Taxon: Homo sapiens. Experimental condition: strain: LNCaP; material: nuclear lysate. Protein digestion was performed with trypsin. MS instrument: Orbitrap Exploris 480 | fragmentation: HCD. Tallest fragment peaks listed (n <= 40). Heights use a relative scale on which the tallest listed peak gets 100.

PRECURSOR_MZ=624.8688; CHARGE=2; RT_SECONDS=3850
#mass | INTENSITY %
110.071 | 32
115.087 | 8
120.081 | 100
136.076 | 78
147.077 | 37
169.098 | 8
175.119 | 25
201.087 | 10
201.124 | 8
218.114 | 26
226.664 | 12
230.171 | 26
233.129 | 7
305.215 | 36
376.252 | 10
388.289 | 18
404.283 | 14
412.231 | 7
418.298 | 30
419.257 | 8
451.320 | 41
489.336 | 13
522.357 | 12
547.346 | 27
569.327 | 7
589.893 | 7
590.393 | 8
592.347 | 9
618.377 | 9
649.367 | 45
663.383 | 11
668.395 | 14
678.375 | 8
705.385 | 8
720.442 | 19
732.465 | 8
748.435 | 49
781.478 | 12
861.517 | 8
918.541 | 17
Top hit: [TMTpro]-LACGVIGIAQ, high
Chemical formula: C49[13C]7H98N12[15N]2O15S
Monoisotopic mass: 1247.7232 Da
Cleavages seen: 9 of 9
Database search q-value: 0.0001
From protein: Superoxide dismutase [Cu-Zn] (SOD1, P00441)
Observed mass: 1247.723 Da
Residues the ladder does not order: none
Explained peaks:
147.08	y1
201.09	y2-NH3
218.11	y2
305.22	cleaved tag
418.30	b1
489.34	b2
592.35	b3
649.37	b4
720.44	a5
748.44	b5
861.52	b6
918.54	b7